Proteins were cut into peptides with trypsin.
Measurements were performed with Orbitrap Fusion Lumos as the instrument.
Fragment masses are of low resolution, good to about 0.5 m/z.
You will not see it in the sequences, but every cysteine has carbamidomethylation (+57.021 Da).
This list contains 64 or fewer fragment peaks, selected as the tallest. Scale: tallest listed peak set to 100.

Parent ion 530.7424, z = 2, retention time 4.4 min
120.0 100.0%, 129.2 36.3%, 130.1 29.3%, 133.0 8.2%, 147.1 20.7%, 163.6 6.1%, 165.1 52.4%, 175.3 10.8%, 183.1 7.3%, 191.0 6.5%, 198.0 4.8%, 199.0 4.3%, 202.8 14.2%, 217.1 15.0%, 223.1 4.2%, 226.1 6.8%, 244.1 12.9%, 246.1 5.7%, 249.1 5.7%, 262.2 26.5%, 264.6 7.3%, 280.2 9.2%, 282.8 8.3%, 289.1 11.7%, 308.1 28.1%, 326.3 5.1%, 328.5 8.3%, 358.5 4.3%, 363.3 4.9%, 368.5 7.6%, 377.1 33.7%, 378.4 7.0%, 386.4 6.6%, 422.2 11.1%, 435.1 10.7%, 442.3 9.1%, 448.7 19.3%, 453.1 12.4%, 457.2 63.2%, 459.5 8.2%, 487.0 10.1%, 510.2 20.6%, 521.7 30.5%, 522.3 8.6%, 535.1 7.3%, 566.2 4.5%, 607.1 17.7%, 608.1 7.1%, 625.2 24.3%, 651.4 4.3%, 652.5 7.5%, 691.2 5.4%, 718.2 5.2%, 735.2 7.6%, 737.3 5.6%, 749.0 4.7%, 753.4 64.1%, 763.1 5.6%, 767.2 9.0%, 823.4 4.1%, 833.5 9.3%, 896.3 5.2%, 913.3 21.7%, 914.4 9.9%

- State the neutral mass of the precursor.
  A neutral mass of 1059.470 Da follows from (m/z − 1.00728) × 2.

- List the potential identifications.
  #1 FCKDTFDK | 99%

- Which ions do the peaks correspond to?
  y6 at 753.4, y7^2+ at 457.2, y1-18 at 129.2, y6^2+ at 377.1, precursor-18^2+ at 521.7, b2 at 308.1, y2 at 262.2, y5 at 625.2, y7 at 913.3, y1 at 147.1, y4 at 510.2, y2-18 at 244.1, b7 at 914.4, a2 at 280.2, y6-18 at 735.2